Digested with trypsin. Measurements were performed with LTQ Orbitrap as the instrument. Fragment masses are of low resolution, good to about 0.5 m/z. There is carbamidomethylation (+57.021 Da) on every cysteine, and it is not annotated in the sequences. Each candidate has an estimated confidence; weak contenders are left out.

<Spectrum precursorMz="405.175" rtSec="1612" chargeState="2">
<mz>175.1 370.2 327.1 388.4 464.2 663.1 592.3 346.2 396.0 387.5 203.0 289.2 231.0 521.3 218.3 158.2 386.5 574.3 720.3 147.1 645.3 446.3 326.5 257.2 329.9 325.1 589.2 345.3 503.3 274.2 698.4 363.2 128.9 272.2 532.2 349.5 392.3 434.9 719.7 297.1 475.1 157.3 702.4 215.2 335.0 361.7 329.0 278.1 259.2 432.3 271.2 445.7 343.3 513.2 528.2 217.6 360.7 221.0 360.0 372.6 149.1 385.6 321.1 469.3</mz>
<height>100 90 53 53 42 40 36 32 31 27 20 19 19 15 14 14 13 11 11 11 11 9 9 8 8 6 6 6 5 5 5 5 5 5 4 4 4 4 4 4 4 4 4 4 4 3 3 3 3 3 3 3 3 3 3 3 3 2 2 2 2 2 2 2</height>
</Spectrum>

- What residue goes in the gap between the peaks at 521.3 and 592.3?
  Between the peaks lies a gap of 71.0, matching alanine (A), for which the residue mass is 71.0.

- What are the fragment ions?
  {"147.1": "y2", "218.3": "y3", "289.2": "y4", "346.2": "y5", "589.2": "y8", "221.0": "b2", "278.1": "b3", "464.2": "b5", "521.3": "b6", "592.3": "b7", "720.3": "b9", "271.2": "y4-H2O", "203.0": "b2-H2O", "446.3": "b5-H2O", "503.3": "b6-H2O", "574.3": "b7-H2O", "645.3": "b8-H2O", "702.4": "b9-H2O", "396.0": "parent-H2O^2"}

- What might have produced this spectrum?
  GYGGEGAAGA
Estimated probability: 99%

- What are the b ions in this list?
  b2, b3, b5, b6, b7 and b9.